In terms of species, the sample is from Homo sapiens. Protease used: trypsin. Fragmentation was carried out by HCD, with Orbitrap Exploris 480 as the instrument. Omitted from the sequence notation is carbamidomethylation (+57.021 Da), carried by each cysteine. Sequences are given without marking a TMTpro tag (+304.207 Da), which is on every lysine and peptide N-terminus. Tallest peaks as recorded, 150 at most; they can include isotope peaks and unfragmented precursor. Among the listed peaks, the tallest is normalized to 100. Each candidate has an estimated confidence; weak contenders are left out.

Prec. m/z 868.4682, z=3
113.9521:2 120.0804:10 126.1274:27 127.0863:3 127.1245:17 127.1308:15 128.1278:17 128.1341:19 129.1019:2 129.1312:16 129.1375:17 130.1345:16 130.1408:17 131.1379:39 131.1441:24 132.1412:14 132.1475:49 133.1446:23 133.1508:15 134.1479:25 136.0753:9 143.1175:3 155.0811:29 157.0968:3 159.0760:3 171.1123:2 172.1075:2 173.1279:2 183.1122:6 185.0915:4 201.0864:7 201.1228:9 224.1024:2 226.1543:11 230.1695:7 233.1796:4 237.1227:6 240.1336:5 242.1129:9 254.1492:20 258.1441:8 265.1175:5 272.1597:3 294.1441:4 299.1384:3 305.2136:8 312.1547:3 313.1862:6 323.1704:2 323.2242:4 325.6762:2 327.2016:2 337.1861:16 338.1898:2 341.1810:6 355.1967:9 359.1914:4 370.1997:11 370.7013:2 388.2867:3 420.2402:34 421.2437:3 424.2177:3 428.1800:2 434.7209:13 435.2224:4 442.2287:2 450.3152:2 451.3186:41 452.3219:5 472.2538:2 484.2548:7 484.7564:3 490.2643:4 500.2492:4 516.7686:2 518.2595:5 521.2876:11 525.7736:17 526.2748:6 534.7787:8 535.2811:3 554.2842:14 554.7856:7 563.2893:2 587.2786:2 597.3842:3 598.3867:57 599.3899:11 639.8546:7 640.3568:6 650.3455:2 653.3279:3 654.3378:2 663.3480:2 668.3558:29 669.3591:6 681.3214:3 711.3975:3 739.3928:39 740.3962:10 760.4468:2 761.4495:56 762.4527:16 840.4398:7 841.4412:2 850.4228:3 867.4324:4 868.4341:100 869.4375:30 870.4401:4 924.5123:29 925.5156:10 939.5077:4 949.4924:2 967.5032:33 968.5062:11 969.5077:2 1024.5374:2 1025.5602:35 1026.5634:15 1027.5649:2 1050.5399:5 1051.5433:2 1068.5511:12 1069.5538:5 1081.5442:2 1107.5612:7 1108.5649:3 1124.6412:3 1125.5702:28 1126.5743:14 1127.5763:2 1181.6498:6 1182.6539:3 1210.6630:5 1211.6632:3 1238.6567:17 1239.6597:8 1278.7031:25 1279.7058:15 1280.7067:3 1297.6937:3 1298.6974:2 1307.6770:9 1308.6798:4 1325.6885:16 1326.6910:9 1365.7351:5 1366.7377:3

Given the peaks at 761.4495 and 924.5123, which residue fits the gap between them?
Gap of 163.0628 observed, consistent with residue mass 163.0633 for tyrosine (Y).

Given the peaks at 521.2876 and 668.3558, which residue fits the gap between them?
A gap of 147.0682 fits phenylalanine (F), residue mass 147.0684.

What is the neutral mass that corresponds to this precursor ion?
2602.383 Da, which is the difference m/z − 1.00728 multiplied by 3.

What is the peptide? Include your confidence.
N(+0.98)TFAEVTGLSPGVTYYFK
Confidence: confident

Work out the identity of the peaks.
120.0804: F immonium; 126.1274: reporter ion; 127.0863: int. PG-CO; 127.1245: reporter ion; 127.1308: reporter ion; 128.1278: reporter ion; 128.1341: reporter ion; 129.1019: int. GV-CO; 129.1312: reporter ion; 129.1375: reporter ion; 130.1345: reporter ion; 130.1408: reporter ion; 131.1379: reporter ion; 131.1441: reporter ion; 132.1412: reporter ion; 132.1475: reporter ion; 133.1446: reporter ion; 133.1508: reporter ion; 134.1479: reporter ion; 136.0753: Y immonium; 143.1175: int. GL-CO; 155.0811: int. PG; 157.0968: int. GV; 159.0760: int. TG; 171.1123: int. GL; 173.1279: int. VT-CO; 183.1122: int. VT-H2O; 185.0915: int. SP; 201.0864: int. AE; 201.1228: int. VT; 224.1024: int. SPG-H2O; 237.1227: int. TY-CO; 240.1336: int. VTG-H2O; 242.1129: int. SPG; 254.1492: int. PGV; 258.1441: int. VTG; 265.1175: int. TY; 272.1597: int. TGL; 305.2136: tag ion; 341.1810: int. SPGV; 355.1967: int. GLSP; 359.1914: int. TGLS; 420.2402: b1; 421.2437: b1 13C; 428.1800: int. TYY; 451.3186: y1; 452.3219: y1 13C; 518.2595: int. PGVTY; 521.2876: b2; 598.3867: y2; 599.3899: y2 13C; 639.8546: y8^2; 640.3568: y8^2 13C; 650.3455: b3-H2O; 668.3558: b3; 669.3591: b3 13C; 681.3214: int. PGVTYY; 711.3975: a4; 739.3928: b4; 740.3962: b4 13C; 761.4495: y3; 762.4527: y3 13C; 850.4228: b5-H2O; 924.5123: y4; 925.5156: y4 13C; 939.5077: a6; 949.4924: b6-H2O; 967.5032: b6; 968.5062: b6 13C; 969.5077: b6 13C2; 1025.5602: y5; 1026.5634: y5 13C; 1027.5649: y5 13C2; 1050.5399: b7-H2O; 1051.5433: b7-H2O 13C; 1068.5511: b7; 1069.5538: b7 13C; 1107.5612: b8-H2O; 1108.5649: b8-H2O 13C; 1125.5702: b8; 1126.5743: b8 13C; 1127.5763: b8 13C2; 1181.6498: y7; 1182.6539: y7 13C; 1210.6630: a9; 1211.6632: a9 13C; 1238.6567: b9; 1239.6597: b9 13C; 1278.7031: y8; 1279.7058: y8 13C; 1280.7067: y8 13C2; 1297.6937: a10; 1298.6974: a10 13C; 1307.6770: b10-H2O; 1308.6798: b10-H2O 13C; 1325.6885: b10; 1326.6910: b10 13C; 1365.7351: y9; 1366.7377: y9 13C

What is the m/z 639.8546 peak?
The m/z 639.8546 peak is y8^2, meaning the last 8 residues (PGVTYYFK), charge 2+.

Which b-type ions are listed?
b1, b2, b3, b4, b6, b7, b8, b9 and b10.

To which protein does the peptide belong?
Fibronectin (FN1, P02751), residues 959 to 976.